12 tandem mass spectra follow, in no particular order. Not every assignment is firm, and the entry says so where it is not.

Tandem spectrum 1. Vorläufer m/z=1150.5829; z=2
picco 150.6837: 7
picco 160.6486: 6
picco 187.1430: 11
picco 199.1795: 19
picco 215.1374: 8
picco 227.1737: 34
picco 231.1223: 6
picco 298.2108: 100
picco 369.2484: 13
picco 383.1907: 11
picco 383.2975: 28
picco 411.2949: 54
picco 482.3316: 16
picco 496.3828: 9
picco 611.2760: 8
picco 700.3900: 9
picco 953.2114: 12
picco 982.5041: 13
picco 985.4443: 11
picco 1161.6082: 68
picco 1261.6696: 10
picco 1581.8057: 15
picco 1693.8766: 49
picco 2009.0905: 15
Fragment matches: a2 199.1795; b2 227.1737; b3 298.2108; b4 369.2484; b9 982.5041; y11 1261.6696
ID: LLAADSQPWGGPFRGCLQDLR
Conf.: 90%
Theoretical neutral mass: 2299.1532 Da; Precursor error: -0.8 ppm; Matched intensity: 35%; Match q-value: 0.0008; Protein's organism: Homo sapiens; Observed mass: 2299.151 Da

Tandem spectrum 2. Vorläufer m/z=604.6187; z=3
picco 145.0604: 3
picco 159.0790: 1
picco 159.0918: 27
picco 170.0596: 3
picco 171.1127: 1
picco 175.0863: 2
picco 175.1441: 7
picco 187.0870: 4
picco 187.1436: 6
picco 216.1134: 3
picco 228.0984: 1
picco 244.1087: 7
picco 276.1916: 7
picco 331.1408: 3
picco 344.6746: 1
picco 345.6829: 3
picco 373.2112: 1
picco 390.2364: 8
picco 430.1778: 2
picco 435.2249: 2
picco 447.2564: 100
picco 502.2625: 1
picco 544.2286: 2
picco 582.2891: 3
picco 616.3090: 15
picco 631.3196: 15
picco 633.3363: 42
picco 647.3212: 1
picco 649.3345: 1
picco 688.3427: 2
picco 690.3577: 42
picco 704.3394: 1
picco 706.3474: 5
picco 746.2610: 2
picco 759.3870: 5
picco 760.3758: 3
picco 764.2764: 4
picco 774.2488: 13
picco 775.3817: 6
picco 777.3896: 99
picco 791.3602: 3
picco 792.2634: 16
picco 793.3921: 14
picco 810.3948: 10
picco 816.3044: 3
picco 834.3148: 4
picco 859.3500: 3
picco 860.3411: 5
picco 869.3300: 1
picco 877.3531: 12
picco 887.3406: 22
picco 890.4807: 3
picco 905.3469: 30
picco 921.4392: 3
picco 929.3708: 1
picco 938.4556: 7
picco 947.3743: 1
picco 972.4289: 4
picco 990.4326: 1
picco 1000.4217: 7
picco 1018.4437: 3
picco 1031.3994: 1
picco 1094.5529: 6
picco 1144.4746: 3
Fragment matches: y6^2+ 344.6746; y5 631.3196; y6 688.3427; y7 791.3602
ID: LREKFPCM[Oxidation]CGM[Oxidation]LHSK
Conf.: 60%
Observed mass: 1810.834 Da

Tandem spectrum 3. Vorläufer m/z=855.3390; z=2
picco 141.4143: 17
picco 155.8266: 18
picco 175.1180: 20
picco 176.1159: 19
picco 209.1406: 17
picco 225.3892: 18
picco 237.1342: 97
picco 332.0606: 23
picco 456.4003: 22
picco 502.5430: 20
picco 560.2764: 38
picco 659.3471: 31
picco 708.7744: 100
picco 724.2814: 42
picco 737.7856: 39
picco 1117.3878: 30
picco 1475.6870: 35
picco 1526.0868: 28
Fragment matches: no ion series assigned
ID: no peptide assigned
Observed mass: 1708.663 Da

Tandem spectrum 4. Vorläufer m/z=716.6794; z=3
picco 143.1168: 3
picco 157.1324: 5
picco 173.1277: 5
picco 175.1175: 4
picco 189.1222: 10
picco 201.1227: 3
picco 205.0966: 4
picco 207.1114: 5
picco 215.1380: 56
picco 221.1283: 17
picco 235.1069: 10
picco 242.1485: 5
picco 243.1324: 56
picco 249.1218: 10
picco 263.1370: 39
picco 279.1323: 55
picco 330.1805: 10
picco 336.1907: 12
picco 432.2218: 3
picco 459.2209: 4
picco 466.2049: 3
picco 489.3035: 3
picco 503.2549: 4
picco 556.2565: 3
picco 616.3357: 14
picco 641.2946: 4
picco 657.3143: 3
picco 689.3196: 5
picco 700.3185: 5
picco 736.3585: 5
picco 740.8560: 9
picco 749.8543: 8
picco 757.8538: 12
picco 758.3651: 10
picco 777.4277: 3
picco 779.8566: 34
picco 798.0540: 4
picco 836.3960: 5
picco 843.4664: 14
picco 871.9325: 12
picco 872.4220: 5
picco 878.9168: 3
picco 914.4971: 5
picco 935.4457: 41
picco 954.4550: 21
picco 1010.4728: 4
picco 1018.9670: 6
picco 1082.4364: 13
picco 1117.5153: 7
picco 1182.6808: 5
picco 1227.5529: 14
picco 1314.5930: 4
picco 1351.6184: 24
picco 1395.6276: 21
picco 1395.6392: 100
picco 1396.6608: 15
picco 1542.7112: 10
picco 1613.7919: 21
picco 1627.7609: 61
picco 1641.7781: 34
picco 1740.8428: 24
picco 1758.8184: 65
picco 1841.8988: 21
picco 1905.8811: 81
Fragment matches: no ion series assigned
ID: unassigned
Observed mass: 2147.016 Da

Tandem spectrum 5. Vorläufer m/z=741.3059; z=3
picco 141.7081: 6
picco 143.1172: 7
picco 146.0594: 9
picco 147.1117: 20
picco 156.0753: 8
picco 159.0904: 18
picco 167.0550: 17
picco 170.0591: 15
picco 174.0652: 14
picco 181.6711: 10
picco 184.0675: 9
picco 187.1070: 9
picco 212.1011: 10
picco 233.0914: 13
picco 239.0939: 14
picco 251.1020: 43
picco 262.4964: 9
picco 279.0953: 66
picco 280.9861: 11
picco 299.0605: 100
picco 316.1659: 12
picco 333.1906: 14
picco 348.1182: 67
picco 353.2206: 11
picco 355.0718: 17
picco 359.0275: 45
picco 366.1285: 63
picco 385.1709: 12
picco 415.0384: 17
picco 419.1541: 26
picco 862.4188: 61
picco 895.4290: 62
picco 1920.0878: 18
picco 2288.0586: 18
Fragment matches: no ion series assigned
ID: no reliable match
Observed mass: 2220.896 Da

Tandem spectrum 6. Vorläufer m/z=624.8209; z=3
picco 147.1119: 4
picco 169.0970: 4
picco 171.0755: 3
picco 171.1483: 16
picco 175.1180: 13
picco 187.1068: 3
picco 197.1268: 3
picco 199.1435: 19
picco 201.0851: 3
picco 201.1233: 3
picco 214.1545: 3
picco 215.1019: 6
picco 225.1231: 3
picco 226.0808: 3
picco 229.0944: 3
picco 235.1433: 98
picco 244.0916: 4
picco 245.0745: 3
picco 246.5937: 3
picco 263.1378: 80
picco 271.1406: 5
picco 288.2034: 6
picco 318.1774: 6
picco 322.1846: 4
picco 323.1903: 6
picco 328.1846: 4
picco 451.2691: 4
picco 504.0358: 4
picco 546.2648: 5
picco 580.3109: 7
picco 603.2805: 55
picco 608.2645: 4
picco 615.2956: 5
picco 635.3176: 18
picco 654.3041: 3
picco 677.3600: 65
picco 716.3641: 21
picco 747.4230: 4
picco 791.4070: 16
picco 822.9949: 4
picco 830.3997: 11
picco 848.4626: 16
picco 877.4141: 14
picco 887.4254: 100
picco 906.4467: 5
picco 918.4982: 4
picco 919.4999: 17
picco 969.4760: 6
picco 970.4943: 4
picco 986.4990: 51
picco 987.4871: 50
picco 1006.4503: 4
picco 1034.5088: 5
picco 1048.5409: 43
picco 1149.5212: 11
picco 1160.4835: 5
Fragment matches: no ion series assigned
ID: none found
Observed mass: 1871.441 Da

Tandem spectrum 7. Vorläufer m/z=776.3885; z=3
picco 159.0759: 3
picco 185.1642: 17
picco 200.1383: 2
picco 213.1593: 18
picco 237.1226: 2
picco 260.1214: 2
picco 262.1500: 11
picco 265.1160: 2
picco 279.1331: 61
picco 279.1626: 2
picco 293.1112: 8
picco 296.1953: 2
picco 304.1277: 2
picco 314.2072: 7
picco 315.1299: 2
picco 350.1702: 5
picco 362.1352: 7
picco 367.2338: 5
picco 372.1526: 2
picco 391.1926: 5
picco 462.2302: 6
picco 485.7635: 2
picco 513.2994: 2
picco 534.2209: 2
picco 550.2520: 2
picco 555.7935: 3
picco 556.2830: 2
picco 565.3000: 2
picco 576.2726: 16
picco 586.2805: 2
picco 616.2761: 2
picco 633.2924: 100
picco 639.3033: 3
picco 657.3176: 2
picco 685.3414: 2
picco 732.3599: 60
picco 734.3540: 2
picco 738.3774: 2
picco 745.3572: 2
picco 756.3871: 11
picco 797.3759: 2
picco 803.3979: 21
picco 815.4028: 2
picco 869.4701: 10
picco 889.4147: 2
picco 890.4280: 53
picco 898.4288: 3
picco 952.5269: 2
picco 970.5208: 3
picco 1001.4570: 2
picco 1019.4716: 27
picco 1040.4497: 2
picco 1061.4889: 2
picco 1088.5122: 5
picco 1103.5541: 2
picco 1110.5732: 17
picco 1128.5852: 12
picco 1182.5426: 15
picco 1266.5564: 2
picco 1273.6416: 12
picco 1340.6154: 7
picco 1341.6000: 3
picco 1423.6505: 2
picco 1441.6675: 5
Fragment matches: no ion series assigned
ID: unknown
Observed mass: 2326.144 Da

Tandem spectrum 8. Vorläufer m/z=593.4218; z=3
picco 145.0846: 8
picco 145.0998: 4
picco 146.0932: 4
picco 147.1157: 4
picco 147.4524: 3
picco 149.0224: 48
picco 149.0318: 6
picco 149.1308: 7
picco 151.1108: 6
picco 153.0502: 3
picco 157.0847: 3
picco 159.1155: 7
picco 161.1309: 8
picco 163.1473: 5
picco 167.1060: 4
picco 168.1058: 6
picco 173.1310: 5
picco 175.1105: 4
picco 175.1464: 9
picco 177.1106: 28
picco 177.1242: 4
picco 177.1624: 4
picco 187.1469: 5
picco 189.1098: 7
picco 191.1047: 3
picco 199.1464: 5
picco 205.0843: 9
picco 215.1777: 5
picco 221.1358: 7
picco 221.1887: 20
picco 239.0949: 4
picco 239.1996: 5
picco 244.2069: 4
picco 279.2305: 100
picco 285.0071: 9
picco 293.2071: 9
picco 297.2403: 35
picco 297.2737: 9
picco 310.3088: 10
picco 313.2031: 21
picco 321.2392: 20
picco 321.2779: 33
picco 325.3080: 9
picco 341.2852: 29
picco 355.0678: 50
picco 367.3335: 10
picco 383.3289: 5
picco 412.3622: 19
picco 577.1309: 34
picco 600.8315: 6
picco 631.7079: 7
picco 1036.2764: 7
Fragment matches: no ion series assigned
ID: not identified
Observed mass: 1777.244 Da

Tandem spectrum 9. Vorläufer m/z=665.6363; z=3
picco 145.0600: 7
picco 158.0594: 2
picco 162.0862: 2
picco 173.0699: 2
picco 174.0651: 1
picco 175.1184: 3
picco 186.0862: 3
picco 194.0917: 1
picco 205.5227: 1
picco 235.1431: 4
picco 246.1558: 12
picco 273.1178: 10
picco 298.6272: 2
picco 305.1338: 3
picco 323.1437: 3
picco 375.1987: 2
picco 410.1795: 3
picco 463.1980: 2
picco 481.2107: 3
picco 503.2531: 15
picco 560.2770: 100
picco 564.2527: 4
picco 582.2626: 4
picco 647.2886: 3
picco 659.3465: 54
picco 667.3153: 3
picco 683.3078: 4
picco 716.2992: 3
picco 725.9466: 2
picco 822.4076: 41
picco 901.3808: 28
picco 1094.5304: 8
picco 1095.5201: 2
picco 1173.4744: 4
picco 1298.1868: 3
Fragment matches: no ion series assigned
ID: no reliable match
Observed mass: 1993.887 Da

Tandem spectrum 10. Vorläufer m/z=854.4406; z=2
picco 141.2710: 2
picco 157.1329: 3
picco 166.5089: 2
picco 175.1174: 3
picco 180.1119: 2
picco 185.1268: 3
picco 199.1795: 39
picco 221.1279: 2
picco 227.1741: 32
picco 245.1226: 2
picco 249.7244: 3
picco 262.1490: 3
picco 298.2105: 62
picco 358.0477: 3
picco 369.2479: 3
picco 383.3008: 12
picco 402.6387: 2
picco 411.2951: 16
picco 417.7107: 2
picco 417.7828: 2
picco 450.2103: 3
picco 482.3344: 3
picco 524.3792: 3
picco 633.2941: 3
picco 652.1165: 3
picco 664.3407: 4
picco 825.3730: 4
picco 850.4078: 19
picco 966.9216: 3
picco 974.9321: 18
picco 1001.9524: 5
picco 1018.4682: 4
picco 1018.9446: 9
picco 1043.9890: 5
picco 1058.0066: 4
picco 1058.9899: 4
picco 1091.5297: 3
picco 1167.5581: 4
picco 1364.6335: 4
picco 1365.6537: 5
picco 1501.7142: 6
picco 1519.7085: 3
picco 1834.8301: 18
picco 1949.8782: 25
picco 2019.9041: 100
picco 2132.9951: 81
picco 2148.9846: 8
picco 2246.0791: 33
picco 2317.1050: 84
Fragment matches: no ion series assigned
ID: none found
Observed mass: 1706.867 Da

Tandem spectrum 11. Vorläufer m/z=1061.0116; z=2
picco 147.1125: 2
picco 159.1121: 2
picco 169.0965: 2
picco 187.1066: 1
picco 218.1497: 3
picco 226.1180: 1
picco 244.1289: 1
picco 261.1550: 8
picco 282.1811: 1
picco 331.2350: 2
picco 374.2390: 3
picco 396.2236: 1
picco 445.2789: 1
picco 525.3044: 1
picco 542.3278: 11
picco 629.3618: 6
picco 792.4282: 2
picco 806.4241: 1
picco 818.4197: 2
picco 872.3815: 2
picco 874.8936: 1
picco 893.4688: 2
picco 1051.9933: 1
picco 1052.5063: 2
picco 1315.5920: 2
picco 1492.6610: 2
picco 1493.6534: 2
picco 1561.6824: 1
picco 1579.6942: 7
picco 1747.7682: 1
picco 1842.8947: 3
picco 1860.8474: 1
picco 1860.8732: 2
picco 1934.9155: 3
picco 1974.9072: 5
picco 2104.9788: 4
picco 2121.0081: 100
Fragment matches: y1 147.1125; a2 159.1121; b2-18 169.0965; b2 187.1066; y2 218.1497; y3 331.2350; p-17^2+ 1052.5063; y17 1934.9155; b18 1974.9072; p 2121.0081
ID: SVTCTYSPALNKM[Oxidation]FCQLAK
Conf.: 60%
Observed mass: 2120.009 Da

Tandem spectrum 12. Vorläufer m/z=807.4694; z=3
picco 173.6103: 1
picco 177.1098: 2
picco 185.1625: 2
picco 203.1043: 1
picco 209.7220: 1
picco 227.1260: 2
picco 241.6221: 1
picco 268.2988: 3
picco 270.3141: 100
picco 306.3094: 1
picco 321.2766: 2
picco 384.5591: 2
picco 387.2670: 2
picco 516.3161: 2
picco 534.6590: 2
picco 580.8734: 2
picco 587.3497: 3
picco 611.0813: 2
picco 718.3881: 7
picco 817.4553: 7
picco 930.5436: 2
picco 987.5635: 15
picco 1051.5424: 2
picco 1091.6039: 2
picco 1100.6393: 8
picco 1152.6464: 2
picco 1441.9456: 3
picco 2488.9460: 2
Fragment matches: y3 387.2670; y4 516.3161; y5 587.3497; y6 718.3881; y7 817.4553; y8 930.5436; y9 987.5635; y10 1100.6393
ID: LEQGPAAAIGLSLVIGIVMAEVLR
Conf.: 90%
Theoretical neutral mass: 2419.3873 Da; Precursor error: -0.4 ppm; Matched intensity: 25%; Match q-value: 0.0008; Protein's organism: Escherichia coli; Observed mass: 2419.386 Da

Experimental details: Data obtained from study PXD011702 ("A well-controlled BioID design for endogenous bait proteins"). Derived from Homo sapiens. For digestion, trypsin was used. The instrument in this experiment was Q Exactive. Note that fragments of known charge are reported as if singly charged.